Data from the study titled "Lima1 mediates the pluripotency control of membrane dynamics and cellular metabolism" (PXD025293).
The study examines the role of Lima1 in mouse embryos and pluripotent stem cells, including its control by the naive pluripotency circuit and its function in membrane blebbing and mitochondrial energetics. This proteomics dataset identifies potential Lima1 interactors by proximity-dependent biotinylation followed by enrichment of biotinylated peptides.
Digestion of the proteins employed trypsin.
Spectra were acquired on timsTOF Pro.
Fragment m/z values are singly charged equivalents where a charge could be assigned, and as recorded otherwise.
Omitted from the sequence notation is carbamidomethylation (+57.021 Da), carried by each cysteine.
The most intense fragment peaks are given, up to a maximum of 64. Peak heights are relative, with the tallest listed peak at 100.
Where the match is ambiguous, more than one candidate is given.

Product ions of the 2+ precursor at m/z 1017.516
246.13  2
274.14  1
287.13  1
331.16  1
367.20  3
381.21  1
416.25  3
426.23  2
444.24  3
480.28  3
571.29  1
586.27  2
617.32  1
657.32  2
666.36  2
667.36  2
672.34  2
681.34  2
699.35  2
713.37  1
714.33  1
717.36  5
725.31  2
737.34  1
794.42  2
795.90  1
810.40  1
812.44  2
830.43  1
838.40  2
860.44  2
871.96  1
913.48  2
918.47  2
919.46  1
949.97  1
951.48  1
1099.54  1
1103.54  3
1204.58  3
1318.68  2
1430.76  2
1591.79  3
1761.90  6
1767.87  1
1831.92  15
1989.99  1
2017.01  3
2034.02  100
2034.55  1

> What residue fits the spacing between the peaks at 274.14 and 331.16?
Delta = 57.02; match: glycine (G) (residue mass 57.02).

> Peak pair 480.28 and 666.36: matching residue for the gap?
Observed 186.08, residue mass 186.08, matched to tryptophan (W).

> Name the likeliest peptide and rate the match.
TTAGLCLLTWGGHWLYGK (secure)

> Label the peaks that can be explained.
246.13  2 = ?
274.14  1 = b(3)
287.13  1 = ?
331.16  1 = b(4)
367.20  3 = y(3)
381.21  1 = ?
416.25  3 = a(5)
426.23  2 = b(5)-H2O
444.24  3 = b(5)
480.28  3 = y(4)
571.29  1 = ?
586.27  2 = b(6)-H2O
617.32  1 = ?
657.32  2 = ?
666.36  2 = y(5)
667.36  2 = ?
672.34  2 = ?
681.34  2 = ?
699.35  2 = b(7)-H2O
713.37  1 = ?
714.33  1 = ?
717.36  5 = b(7)
725.31  2 = ?
737.34  1 = ?
794.42  2 = ?
795.90  1 = y(13)++
810.40  1 = ?
812.44  2 = b(8)-H2O
830.43  1 = b(8)
838.40  2 = ?
860.44  2 = y(7)
871.96  1 = y(15)-H2O++
913.48  2 = b(9)-H2O
918.47  2 = ?
919.46  1 = ?
949.97  1 = ?
951.48  1 = ?
1099.54  1 = b(10)-H2O
1103.54  3 = y(9)
1204.58  3 = y(10)
1318.68  2 = ?
1430.76  2 = y(12)
1591.79  3 = ?
1761.90  6 = ?
1767.87  1 = ?
1831.92  15 = y(16)
1989.99  1 = ?
2017.01  3 = ?
2034.02  100 = p
2034.55  1 = ?

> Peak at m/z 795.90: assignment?
The signal at m/z 795.90 corresponds to y(13)++, namely the last 13 residues (CLLTWGGHWLYGK), charge 2+.

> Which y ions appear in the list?
y3, y4, y5, y7, y9, y10, y12, y13 and y16.